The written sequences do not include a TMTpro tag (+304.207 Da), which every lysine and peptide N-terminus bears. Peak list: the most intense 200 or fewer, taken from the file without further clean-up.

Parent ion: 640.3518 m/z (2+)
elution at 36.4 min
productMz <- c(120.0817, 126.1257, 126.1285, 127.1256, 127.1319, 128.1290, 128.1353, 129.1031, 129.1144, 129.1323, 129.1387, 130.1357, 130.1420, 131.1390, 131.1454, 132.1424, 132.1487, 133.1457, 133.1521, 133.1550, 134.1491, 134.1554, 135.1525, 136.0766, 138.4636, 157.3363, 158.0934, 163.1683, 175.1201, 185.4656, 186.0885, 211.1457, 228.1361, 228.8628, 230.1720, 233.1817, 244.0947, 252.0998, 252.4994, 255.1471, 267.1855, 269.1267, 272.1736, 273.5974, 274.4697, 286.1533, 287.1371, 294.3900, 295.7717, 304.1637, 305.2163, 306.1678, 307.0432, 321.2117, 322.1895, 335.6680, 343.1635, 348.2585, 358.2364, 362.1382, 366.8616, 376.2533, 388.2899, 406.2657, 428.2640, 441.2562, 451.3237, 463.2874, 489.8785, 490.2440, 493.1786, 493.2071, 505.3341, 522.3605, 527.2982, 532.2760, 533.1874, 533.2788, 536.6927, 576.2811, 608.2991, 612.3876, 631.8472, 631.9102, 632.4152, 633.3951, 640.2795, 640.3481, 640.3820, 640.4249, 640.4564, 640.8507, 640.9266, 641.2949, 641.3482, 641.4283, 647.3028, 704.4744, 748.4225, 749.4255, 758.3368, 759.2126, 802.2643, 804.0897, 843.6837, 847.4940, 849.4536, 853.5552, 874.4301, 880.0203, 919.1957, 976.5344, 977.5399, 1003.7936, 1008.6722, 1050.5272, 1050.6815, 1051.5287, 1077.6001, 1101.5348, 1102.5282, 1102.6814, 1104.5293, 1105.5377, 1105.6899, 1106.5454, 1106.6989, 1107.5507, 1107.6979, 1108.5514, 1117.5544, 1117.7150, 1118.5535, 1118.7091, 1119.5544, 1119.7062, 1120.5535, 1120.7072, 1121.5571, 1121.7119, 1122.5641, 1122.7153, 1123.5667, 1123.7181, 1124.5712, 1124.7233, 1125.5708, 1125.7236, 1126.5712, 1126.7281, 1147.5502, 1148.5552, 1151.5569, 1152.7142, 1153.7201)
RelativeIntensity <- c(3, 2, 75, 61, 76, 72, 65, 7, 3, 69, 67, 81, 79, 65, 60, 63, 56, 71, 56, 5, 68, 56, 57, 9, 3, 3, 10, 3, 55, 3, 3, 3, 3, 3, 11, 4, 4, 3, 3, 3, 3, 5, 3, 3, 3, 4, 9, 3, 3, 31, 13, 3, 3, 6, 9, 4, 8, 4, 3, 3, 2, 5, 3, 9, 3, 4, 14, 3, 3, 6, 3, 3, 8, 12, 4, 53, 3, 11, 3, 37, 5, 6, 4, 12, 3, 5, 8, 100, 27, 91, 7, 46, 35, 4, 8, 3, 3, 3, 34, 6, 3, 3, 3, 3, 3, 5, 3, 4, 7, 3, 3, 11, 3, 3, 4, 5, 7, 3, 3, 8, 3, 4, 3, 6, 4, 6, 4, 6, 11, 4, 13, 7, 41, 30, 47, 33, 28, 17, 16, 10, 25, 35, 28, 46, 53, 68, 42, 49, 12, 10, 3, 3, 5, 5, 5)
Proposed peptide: TVQDVEER
Assignment confidence: 99%
Modifications: only the fixed ones; Monoisotopic mass: 1278.6740 Da; Cleavages seen: 7 of 7; Protein: Son of sevenless homolog 2 (Sos2, Q02384); Order not fixed by the main ion series: none
Ions assigned: [(175.1201, "y1"), (304.1637, "y2"), (532.2760, "y4"), (647.3028, "y5"), (874.4301, "y7"), (406.2657, "b1"), (505.3341, "b2"), (633.3951, "b3"), (748.4225, "b4"), (847.4940, "b5"), (976.5344, "b6"), (158.0934, "y1-NH3"), (286.1533, "y2-H2O"), (287.1371, "y2-NH3"), (758.3368, "y6-NH3"), (640.3481, "parent++"), (343.1635, "internal VQD"), (129.1144, "R immonium"), (305.2163, "intact tag"), (126.1257, "reporter ion"), (126.1285, "reporter ion"), (127.1256, "reporter ion"), (127.1319, "reporter ion"), (128.1290, "reporter ion"), (128.1353, "reporter ion"), (129.1323, "reporter ion"), (129.1387, "reporter ion"), (130.1357, "reporter ion"), (130.1420, "reporter ion"), (131.1390, "reporter ion"), (131.1454, "reporter ion"), (132.1424, "reporter ion"), (132.1487, "reporter ion"), (133.1457, "reporter ion"), (133.1521, "reporter ion"), (133.1550, "reporter ion"), (134.1491, "reporter ion"), (134.1554, "reporter ion"), (135.1525, "reporter ion"), (533.2788, "y4 isotope"), (749.4255, "b4 isotope"), (977.5399, "b6 isotope")]

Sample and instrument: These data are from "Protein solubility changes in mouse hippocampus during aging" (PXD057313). The sample is from Mus musculus. Experimental condition: run type: fraction series; material: hippocampus; fraction: 10. Cleavage enzyme: trypsin. Setup: Orbitrap Exploris 480, HCD.